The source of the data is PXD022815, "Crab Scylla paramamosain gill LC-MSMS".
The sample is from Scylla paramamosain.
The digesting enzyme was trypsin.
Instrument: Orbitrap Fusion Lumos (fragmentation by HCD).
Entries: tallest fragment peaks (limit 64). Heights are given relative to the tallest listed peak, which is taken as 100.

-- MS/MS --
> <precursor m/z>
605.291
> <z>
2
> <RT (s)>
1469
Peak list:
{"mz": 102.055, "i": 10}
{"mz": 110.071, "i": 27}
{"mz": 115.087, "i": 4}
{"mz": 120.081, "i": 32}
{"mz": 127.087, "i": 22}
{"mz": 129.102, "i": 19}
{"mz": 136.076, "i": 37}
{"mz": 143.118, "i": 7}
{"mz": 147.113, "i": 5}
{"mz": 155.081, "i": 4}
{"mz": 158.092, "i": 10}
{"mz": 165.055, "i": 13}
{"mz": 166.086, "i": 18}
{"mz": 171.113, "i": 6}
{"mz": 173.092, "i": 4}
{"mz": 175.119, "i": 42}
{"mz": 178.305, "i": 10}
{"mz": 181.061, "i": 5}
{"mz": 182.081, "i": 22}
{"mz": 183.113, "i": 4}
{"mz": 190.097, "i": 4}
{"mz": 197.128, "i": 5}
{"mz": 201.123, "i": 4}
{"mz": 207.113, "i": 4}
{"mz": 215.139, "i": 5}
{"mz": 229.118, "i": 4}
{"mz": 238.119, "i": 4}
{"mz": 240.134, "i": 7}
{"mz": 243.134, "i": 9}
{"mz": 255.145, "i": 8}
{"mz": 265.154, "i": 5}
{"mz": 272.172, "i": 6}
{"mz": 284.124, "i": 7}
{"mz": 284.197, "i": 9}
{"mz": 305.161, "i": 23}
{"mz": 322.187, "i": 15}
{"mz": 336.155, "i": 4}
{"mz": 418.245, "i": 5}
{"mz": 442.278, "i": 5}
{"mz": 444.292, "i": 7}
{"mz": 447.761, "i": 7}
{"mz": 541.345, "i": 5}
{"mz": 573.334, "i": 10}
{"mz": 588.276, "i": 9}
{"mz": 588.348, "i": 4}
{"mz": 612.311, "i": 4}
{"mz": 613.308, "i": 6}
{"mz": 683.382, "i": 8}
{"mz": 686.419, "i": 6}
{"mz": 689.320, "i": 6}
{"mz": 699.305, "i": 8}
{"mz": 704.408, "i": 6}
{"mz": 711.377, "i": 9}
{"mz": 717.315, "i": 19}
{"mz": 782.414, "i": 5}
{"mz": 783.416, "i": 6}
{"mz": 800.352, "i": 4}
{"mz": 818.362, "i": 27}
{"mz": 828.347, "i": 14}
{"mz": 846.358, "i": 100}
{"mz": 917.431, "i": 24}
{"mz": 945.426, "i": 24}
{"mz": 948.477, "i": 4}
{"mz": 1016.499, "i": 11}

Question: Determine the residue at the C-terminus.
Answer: Phenylalanine, written F.

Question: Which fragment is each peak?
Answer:
ion	m/z
y1	166.09
y2	265.15
b5	588.28
b6	717.32
b7	846.36
b8	945.43
b6-18	699.31
b7-18	828.35
a1	102.06
a6	689.32
a7	818.36
a8	917.43
imm. F	120.08

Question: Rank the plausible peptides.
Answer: ESNRTEEVVF (99%)

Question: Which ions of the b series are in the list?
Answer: b5, b6, b7 and b8.